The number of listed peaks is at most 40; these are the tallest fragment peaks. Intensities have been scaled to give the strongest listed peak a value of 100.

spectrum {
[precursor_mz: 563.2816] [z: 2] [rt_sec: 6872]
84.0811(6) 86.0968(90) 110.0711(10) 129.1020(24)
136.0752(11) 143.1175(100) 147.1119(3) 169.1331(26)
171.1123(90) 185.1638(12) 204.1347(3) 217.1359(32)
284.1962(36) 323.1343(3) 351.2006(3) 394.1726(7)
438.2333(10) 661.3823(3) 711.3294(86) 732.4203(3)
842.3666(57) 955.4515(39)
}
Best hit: AVLMGTDSFGK
Chance of being right: 99%
Bonds covered: 7 of 10
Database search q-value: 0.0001
Precursor neutral mass: 1124.549 Da
Order not fixed by the main ion series: A1-V2, G5-D7
What each peak is:
147.11 y1
204.13 y2
351.20 y3
438.23 y4
711.33 y7
842.37 y8
955.45 y9
171.11 b2
284.20 b3
129.10 y1-H2O
143.12 a2
84.08 Imm-K-NH3
86.10 Imm-L/I

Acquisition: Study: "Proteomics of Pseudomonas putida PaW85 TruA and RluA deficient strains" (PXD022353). The sample was prepared from Pseudomonas putida KT2440. Recorded for this sample: strain: PaW85 (KT2440 isogenic); material: whole cells; genotype: wild type; medium: M9 glucose + casamino acids; time: mid-log phase. Enzymatic digestion was performed using trypsin. Source instrument: LTQ Orbitrap XL.